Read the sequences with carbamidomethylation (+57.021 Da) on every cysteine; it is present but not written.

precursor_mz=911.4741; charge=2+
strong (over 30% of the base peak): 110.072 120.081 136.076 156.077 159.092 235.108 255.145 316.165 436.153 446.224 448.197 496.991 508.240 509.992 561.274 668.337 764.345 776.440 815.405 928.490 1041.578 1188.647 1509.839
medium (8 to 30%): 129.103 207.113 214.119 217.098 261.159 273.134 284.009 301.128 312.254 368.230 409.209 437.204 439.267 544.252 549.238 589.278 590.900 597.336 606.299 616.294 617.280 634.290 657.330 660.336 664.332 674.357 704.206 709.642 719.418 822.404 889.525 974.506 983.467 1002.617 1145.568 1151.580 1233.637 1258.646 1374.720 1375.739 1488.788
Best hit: FSVNWFILFNDALVH
Chance of being right: 0.99
Modifications: none
Elemental formula: C90H124N20O21
Theoretical neutral mass: 1820.9250 Da
Error: +4.7 ppm
Share of listed intensity explained: 52%
Cleavages seen: 11 of 14
Measured neutral mass: 1820.934 Da
Fragment ions: 156.077 (y1), 255.145 (y2), 368.230 (y3), 439.267 (y4), 668.337 (y6), 815.405 (y7), 928.490 (y8), 1041.578 (y9), 1188.647 (y10), 1374.720 (y11), 235.108 (b2), 217.098 (b2-H2O), 316.165 (b3-H2O), 616.294 (b5-H2O), 764.345 (b6-NH3), 207.113 (a2), 214.119 (internal VN), 261.159 (internal FI), 273.134 (internal NW-CO), 301.128 (internal NW), 448.197 (internal NWF), 110.072 (imm. H), 120.081 (imm. F), 159.092 (imm. W)

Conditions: The sample derives from Homo sapiens. For these spectra the fragmentation method was HCD.